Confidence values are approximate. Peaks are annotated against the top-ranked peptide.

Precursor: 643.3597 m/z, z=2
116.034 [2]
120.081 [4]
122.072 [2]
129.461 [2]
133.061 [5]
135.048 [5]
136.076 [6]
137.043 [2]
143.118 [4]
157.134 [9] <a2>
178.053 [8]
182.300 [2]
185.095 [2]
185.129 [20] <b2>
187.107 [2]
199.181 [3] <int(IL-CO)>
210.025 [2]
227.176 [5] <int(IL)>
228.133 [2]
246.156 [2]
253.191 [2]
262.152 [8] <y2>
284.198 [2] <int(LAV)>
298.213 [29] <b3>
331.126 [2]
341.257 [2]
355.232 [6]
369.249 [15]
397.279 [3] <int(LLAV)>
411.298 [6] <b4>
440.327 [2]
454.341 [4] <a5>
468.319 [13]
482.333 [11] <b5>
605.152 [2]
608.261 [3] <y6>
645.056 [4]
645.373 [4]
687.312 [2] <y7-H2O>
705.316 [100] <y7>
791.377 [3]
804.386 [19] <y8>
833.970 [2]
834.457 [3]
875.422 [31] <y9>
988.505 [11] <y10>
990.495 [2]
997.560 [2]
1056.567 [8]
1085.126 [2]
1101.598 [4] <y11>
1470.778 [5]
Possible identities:
1. AILLAVPGSSDSR - 0.99
PTMs: none
Elemental formula: C55H96N16O19
Theoretical neutral mass: 1284.7038 Da
Mass error: +0.8 ppm
Share of listed intensity explained: 68%
Source protein: RNA-binding protein 15 (RBM15, Q96T37)
Species: Homo sapiens
Observed mass: 1284.705 Da
Peptide ends: one end was not made by the enzyme
Order taken from the database: A1-I2, G8-D11, S12-R13

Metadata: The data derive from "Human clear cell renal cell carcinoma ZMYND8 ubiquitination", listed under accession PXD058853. The sample originates from Homo sapiens. Sample conditions: strain: HEK293T; material: cell lysate immunoprecipitate; genotype: overexpression of tagged ZMYND8, ubiquitin and SPOP. The digest was prepared with trypsin. Data were collected on LTQ Orbitrap Elite. Charge deconvolution was applied to those fragments whose charge was readable.